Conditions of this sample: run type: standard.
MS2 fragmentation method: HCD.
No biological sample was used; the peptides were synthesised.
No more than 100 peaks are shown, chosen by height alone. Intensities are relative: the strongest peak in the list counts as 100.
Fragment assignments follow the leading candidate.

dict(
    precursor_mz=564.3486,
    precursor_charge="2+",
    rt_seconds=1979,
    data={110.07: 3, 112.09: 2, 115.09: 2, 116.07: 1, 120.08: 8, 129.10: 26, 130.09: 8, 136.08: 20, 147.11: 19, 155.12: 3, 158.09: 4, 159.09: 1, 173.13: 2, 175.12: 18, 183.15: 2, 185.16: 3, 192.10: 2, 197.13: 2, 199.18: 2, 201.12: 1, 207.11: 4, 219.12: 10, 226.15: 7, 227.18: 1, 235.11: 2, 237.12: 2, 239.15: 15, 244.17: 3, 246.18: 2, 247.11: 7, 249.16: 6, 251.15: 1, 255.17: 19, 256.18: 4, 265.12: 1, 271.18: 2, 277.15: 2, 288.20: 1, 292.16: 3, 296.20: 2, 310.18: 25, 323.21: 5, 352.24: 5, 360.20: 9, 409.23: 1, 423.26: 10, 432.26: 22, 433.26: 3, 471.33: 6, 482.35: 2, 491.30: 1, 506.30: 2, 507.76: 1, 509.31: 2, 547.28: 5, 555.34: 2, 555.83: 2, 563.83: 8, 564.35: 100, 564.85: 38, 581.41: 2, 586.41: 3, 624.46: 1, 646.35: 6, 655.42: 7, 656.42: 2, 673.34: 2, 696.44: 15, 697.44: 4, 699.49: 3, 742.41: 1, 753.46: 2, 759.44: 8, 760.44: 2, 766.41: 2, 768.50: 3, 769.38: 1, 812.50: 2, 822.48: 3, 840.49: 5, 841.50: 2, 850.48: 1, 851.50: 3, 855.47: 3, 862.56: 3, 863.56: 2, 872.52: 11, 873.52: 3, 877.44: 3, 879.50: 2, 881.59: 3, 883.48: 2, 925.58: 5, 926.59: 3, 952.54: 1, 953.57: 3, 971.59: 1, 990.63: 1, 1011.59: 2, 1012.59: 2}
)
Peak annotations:
* 175.12 = y1 +R
* 288.20 = y2 +L
* 432.26 = y4 +GS
* 547.28 = y5 +D
* 646.35 = y6 +V
* 759.44 = y7 +L
* 872.52 = y8 +I
* 256.18 = b2 +VR
* 482.35 = b4 +IL
* 581.41 = b5 +V
* 696.44 = b6 +D
* 753.46 = b7 +G
* 840.49 = b8 +S
* 953.57 = b9 +L
* 158.09 = y1-17
* 271.18 = y2-17
* 742.41 = y7-17
* 1011.59 = y9-17
* 506.30 = y9-17^2
* 239.15 = b2-17
* 352.24 = b3-17
* 822.48 = b8-18
* 812.50 = a8
* 925.58 = a9
* 564.35 = precursor^2
* 112.09 = imm R-17
* 433.26 = y4+i
* 564.85 = precursor^2+i
* 697.44 = b6+i
* 760.44 = y7+i
* 841.50 = b8+i
* 873.52 = y8+i
* 926.59 = a9+i
* 1012.59 = y9-17+i
Possible sequences:
1) VRILVDGSLR	high, 99%
Molecular formula: C49H90N16O14
Bond coverage: 8 of 9